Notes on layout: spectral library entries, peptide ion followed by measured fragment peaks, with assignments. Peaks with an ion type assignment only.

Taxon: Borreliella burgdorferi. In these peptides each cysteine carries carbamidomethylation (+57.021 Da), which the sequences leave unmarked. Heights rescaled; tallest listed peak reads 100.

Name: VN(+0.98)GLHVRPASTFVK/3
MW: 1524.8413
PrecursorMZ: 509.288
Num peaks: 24
110.071 8 imm(H)
120.081 18 imm(F)
129.102 22 y1-18
130.086 15 y1-17
147.113 21 y1
246.181 11 y2
423.199 7 internal-N(+0.98)GLH
476.265 11 y13^3+
502.799 7 y9^2+
522.268 4 b5
558.303 5 b11-18^2+
567.308 6 b11^2+
571.329 16 y10^2+
631.837 4 b12-18^2+
640.842 8 b12^2+
656.382 26 y12^2+
704.890 6 y13-18^2+
705.385 13 y13-17^2+
713.896 100 y13^2+
749.419 6 y7
905.522 4 y8
1004.591 5 y9
1252.683 9 a12
1280.677 14 b12
Chance of being right: 0.99

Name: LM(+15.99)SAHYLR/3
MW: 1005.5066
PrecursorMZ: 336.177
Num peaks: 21
86.097 100 imm(L/I)
110.072 46 imm(H)
136.076 14 imm(Y)
158.093 4 y1-17
175.119 28 y1
197.129 6 b2-64
209.104 6 internal-AH
235.075 5 internal-M(+15.99)S
278.125 8 internal-SAH-18
288.204 19 y2
294.667 44 y4^2+
296.136 4 internal-SAH
301.130 6 internal-HY
330.186 9 y5^2+
364.697 13 y6-18^2+
373.702 10 y6^2+
434.241 5 y3-17
451.268 66 y3
588.326 37 y4
659.364 19 y5
746.396 13 y6
Chance of being right: 0.99

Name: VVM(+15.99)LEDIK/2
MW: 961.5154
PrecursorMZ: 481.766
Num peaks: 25
84.081 10 imm(K-17)
86.097 27 imm(L/I)
129.103 28 y1-18
130.087 11 y1-17
147.113 26 y1
171.150 100 a2
199.145 31 b2
233.132 8 internal-M(+15.99)L-28
247.112 10 internal-VM(+15.99)
260.197 54 y2
261.127 12 internal-M(+15.99)L
346.180 14 b3
358.162 14 internal-LED
375.225 14 y3
390.170 8 internal-M(+15.99)LE
400.233 7 y7-64^2+
432.232 8 y7^2+
504.268 14 y4
505.198 28 internal-M(+15.99)LED
617.352 39 y5
639.336 6 b6-64
700.389 52 y6-64
764.387 65 y6
799.458 13 y7-64
863.456 16 y7
Chance of being right: 0.99

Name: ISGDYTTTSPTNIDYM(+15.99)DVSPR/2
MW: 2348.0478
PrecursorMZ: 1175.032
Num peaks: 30
136.076 15 imm(Y)
260.088 16 internal-SGD
272.172 15 y2
359.205 23 y3
373.172 15 b4
423.152 12 internal-SGDY
458.273 31 y4
573.300 9 y5
619.274 9 b6-18
819.402 24 y7-64
883.400 22 y7
934.429 16 y8-64
998.427 29 y8
1047.513 7 y9-64
1111.511 12 y9
1161.555 7 y10-64
1225.554 11 y10
1326.603 7 y11
1359.656 94 y12-64
1405.645 7 y12-18
1406.642 8 y12-18 13C
1423.654 100 y12
1446.688 46 y13-64
1510.687 49 y13
1547.736 33 y14-64
1611.735 31 y14
1648.784 28 y15-64
1712.782 23 y15
1749.832 16 y16-64
1813.830 11 y16
Chance of being right: 0.99